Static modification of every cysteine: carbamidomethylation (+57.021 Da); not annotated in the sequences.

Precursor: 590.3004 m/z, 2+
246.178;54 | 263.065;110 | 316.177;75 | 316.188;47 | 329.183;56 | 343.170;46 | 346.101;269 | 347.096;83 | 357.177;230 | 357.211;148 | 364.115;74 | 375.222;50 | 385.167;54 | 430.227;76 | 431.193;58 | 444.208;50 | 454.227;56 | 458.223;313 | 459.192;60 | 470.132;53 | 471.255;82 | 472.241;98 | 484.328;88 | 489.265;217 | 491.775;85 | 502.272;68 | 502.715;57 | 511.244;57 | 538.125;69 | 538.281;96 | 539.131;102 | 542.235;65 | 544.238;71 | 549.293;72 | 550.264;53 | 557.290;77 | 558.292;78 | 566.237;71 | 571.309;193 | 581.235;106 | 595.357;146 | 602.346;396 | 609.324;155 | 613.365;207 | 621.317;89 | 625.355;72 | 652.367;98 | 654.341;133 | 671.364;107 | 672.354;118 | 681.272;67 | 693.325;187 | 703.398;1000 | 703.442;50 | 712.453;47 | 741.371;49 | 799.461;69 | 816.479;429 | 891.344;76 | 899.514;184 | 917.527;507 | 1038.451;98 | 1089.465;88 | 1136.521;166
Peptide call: DM(ox)TITLNEVK [near certain, 99%]
PTMs: oxidation on M2; Molecular formula: C49H86N12O19S; Calculated monoisotopic mass: 1178.5853 Da; Precursor error: +0.8 ppm; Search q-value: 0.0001
Fragment annotation: 246.178 y2 | 263.065 b2 | 329.183 int TLN | 346.101 b3-H2O | 357.177 int LNE | 357.211 y3-H2O | 364.115 b3 | 375.222 y3 | 458.223 int TLNE | 459.192 b4-H2O | 471.255 y4-H2O | 472.241 y4-NH3 | 489.265 y4 | 602.346 y5 | 703.398 y6 | 741.371 b7-CH4SO | 799.461 y7-NH3 | 816.479 y7 | 899.514 y8-H2O | 917.527 y8

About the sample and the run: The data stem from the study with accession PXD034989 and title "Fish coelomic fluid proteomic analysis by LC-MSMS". The peptides come from proteins digested with trypsin. Acquisition instrument: timsTOF Pro.